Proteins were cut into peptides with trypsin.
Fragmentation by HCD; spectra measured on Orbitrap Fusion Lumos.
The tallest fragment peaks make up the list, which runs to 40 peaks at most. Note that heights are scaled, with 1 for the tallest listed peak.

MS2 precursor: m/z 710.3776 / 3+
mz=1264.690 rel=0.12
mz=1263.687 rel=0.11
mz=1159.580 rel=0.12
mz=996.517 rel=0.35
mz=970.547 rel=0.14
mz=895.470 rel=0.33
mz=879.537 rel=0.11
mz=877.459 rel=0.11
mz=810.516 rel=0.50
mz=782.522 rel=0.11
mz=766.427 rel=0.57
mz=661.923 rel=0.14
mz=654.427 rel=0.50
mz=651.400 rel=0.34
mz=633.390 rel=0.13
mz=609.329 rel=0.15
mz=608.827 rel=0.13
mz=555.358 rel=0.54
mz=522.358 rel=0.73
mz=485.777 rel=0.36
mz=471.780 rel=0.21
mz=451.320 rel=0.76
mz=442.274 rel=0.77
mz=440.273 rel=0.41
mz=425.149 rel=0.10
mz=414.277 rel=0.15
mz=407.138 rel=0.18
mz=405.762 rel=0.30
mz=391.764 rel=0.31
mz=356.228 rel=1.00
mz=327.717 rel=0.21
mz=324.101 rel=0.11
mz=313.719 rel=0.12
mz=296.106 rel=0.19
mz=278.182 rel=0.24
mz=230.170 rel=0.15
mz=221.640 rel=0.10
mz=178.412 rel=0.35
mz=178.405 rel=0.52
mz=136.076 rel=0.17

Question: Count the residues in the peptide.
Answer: A total of 13 residues.

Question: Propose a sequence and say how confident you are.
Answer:
#1 (tmtpro)-HLVGVC(cam)YTEDEAK(tmtpro) (99%)

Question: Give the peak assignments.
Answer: {"immonium Y": 136.076, "b1(2+)": 221.640, "b2(2+)": 278.182, "int C(cam)Y-28": 296.106, "int C(cam)Y": 324.101, "b3(2+)": 327.717, "b4(2+)": 356.228, "b5(2+)": 405.762, "int C(cam)YT-18": 407.138, "a1": 414.277, "int C(cam)YT": 425.149, "b1": 442.274, "y1": 451.320, "b6(2+)": 485.777, "y2": 522.358, "b2": 555.358, "b8-18(2+)": 608.827, "b8-18(2+)+i": 609.329, "y3-18": 633.390, "y3": 651.400, "b3": 654.427, "y4": 766.427, "a5": 782.522, "b5": 810.516, "y5-18": 877.459, "y5": 895.470, "b6": 970.547, "y6": 996.517, "y7": 1159.580}

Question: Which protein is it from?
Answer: Cytochrome c1, heme protein, mitochondrial (CYC1, P08574), residues 134 to 146.

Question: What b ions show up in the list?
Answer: b1, b2, b3, b4, b5 and b6.

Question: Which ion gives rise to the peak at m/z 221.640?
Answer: At m/z 221.640: b1(2+), corresponding to the first residue (H), charge 2+.